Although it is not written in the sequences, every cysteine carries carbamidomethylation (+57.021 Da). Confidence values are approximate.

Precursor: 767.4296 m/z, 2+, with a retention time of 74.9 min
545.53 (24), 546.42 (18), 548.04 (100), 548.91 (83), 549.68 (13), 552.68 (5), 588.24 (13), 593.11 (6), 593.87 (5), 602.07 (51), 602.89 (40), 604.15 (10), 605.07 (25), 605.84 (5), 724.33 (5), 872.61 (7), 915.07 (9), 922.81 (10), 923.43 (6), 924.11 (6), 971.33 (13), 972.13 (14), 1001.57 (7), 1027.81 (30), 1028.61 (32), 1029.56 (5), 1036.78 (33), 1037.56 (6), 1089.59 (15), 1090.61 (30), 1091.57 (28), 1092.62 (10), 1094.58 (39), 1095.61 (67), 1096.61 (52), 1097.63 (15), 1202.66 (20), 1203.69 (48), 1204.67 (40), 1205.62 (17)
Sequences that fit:
1. IVIDQAVAYVDSLK: low
Observed mass: 1532.845 Da
Fragment matches: 605.07 is y11(2+) | 724.33 is y6

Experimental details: Digestion protease: trypsin. Fragmentation = CID. Fragments were measured at unit resolution, so match them within 0.5 m/z.